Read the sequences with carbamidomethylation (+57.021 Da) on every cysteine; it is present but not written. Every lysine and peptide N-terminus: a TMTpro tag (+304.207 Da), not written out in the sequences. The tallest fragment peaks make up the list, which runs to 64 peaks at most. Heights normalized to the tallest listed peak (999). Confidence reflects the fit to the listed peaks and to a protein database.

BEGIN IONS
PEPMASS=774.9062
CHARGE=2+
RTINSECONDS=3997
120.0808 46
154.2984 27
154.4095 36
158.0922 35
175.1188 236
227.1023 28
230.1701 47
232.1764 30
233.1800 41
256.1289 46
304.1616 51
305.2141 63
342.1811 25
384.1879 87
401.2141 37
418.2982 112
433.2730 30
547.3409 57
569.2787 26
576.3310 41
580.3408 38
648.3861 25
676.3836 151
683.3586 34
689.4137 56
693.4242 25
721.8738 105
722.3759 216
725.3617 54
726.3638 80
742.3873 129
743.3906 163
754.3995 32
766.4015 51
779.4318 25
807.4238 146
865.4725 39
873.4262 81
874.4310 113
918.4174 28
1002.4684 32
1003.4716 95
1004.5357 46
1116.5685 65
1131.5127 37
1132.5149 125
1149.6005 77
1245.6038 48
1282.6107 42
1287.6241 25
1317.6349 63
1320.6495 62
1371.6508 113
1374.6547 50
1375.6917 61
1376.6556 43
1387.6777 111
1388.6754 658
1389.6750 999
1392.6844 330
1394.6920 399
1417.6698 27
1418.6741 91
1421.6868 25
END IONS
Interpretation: LEEMPPFPER
ID confidence: firm, 99%
Modified residues: only the fixed ones
Calculated monoisotopic mass: 1547.7979 Da
Precursor neutral mass: 1547.798 Da
Peptide ends: one end was not made by the enzyme
Order not fixed by the main ion series: P5-F7
Peak annotations: 175.1188: y1, 676.3836: b3, 807.4238: b4, 742.3873: y6, 418.2982: b1, 384.1879: y3-NH3, 873.4262: y7, 305.2141: cleaved tag, 547.3409: b2, 725.3617: y6-NH3, 304.1616: y2, 120.0808: Imm-F, 401.2141: y3, 1131.5127: y9, 158.0922: y1-NH3, 1002.4684: y8, 648.3861: a3, 342.1811: internal-PPF, 779.4318: a4

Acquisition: Sample from Mus musculus. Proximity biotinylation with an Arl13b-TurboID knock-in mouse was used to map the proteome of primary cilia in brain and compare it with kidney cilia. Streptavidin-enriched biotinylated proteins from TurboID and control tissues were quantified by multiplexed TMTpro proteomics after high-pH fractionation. Experimental condition: extract: streptavidin-enriched biotinylated proteins; fraction: fraction 4. For digestion, trypsin was used. Dissociation method: HCD.